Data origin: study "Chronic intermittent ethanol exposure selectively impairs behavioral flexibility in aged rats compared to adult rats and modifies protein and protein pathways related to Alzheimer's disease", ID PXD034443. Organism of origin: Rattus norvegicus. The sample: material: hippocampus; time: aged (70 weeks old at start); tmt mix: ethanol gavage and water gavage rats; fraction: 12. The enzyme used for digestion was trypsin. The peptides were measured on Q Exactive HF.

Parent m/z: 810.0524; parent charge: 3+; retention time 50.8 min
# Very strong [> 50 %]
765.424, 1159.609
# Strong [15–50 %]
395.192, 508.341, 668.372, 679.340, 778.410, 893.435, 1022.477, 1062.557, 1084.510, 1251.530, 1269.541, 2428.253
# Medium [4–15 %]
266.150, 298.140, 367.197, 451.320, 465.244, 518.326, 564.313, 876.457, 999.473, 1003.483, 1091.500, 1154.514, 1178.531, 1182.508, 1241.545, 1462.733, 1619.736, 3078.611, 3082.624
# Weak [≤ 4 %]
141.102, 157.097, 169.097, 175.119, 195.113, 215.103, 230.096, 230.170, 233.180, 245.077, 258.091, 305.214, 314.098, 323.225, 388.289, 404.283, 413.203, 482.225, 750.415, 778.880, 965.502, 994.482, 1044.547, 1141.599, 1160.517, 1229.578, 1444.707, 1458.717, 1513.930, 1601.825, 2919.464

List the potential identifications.
#1 [TMTpro]-C[Carbamidomethyl]VDVDEC[Carbamidomethyl]SPPAEPC[Carbamidomethyl]GK[TMTpro]	99%

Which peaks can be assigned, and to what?
y1 +K[TMTpro] (451.320), y2 +G (508.341), y3 +C[Carbamidomethyl] (668.372), y4 +P (765.424), y6 +AE (965.502), y7 +P (1062.557), y8 +P (1159.609), b1 +[TMTpro]-C[Carbamidomethyl] (465.244), b2 +V (564.313), b3 +D (679.340), b4 +V (778.410), b5 +D (893.435), b6 +E (1022.477), b7 +C[Carbamidomethyl] (1182.508), b8 +S (1269.541), y5-H2O (876.457), y7-H2O (1044.547), y8-H2O (1141.599), b8-H2O (1251.530), a4 (750.415), a6 (994.482), a7 (1154.514), a8 (1241.545), int. PA-CO (141.102), int. PA (169.097), int. PP (195.113), int. VD (215.103), int. PC[Carbamidomethyl]-CO (230.096), int. DE (245.077), int. PC[Carbamidomethyl] (258.091), int. PPA (266.150), int. PAE (298.140), int. PPAE (395.192), whole tag (305.214)

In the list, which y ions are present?
y1, y2, y3, y4, y6, y7 and y8.

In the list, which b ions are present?
b1, b2, b3, b4, b5, b6, b7 and b8.

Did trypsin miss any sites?
None were missed.